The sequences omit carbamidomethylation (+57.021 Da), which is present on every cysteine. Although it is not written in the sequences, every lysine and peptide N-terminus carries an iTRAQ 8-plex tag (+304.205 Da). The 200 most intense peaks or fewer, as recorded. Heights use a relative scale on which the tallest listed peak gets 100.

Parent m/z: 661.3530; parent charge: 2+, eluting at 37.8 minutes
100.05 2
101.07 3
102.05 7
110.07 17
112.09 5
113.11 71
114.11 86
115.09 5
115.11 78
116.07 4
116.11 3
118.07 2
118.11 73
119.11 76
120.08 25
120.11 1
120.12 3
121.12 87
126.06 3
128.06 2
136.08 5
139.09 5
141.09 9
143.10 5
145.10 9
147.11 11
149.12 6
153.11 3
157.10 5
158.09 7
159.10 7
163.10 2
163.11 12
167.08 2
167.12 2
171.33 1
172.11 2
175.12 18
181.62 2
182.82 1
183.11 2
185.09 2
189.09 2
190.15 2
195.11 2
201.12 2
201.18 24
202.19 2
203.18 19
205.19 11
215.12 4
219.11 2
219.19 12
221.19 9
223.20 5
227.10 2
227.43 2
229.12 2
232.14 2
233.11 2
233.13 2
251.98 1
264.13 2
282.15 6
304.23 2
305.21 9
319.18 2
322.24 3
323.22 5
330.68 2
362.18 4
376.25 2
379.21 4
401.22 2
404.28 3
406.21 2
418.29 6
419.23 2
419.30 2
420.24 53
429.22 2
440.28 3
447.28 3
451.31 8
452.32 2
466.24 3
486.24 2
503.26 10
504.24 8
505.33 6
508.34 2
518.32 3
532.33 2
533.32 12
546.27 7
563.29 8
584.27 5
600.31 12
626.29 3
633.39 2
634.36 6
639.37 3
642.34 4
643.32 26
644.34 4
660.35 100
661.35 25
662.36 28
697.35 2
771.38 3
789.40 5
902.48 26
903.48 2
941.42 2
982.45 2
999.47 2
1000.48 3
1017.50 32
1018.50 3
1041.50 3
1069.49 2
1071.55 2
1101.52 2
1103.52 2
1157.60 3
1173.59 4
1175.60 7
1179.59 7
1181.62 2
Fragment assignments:
102.05: E immonium
112.09: R-NH3 immonium
113.11: reporter ion
114.11: reporter ion
115.11: reporter ion
116.11: reporter ion
118.11: reporter ion
119.11: reporter ion
120.11: reporter ion
120.12: reporter ion
121.12: reporter ion
158.09: y1-NH3
175.12: y1
215.12: y2-NH3
232.14: y2
282.15: y5(2+)
330.68: y6(2+)
362.18: y3-NH3
379.21: y3
420.24: b1
429.22: internal PPSF
466.24: y4
505.33: a2
533.32: b2
546.27: y5-NH3
563.29: y5
634.36: a3
642.34: y6-H2O
643.32: y6-NH3
771.38: y7-H2O
789.40: y7
902.48: y8
903.48: y8 isotope
Possible peptides:
1. DLEPPSFGR [0.99]
Mods: only the fixed ones | Molecular formula: C52[13C]7H92N15[15N]O18 | Calculated mass: 1320.6981 Da | Mass error: -5.0 ppm | Intensity explained: 54% | Bonds covered: 8 of 8 | Measured neutral mass: 1320.691 Da

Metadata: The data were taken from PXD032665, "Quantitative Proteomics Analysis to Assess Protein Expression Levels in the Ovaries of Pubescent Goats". The sample was sourced from Capra hircus. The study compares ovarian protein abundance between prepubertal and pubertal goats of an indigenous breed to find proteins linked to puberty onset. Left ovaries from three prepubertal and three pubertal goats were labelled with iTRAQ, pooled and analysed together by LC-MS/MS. Experimental condition: strain: Anhui white goat; material: ovary; itraq mix: prepubertal and pubertal ovaries. The digestion used trypsin. Instrument used: Q Exactive HF.